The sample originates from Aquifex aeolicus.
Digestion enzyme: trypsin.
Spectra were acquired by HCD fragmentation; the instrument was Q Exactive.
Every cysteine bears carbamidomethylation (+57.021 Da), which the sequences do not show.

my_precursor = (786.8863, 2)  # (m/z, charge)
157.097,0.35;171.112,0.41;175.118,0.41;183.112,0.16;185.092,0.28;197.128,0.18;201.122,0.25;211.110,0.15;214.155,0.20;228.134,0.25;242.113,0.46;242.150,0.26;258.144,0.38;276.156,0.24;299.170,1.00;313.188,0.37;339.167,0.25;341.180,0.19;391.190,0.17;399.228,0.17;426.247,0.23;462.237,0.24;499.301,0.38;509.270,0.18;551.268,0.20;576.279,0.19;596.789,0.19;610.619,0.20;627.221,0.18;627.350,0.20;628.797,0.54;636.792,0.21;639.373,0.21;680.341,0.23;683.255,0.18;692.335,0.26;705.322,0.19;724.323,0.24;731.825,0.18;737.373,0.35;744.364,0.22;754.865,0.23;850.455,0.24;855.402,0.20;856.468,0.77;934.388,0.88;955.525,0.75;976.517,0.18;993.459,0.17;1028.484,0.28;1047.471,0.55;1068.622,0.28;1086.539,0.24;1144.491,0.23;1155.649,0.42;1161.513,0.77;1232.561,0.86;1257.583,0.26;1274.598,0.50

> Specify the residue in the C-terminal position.
K, that is, lysine.

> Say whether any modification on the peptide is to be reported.
No, nothing to report.

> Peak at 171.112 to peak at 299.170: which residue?
The match is glutamine (Q): gap 128.058, residue mass 128.059.

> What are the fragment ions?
[(276.156, "y2 +EK"), (462.237, "y3 +W"), (576.279, "y4 +N"), (705.322, "y5 +E"), (934.388, "y7 +ND"), (1047.471, "y8 +I"), (1161.513, "y9 +N"), (1274.598, "y10 +L"), (171.112, "b2 +AV"), (299.170, "b3 +Q"), (639.373, "b6 +LNI"), (258.144, "y2-18"), (1144.491, "y9-17"), (1257.583, "y10-17"), (628.797, "y10-18^2"), (509.270, "b5-17")]

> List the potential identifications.
AVQLNINDENWEK (very high, 99%)

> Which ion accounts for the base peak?
The peak at m/z 299.170 comes from b3, that is, the first 3 residues (AVQ), charge 1+.

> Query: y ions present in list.
y2, y3, y4, y5, y7, y8, y9 and y10.

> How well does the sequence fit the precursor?
A theoretical m/z of 786.8863 puts the error at 0.0 ppm.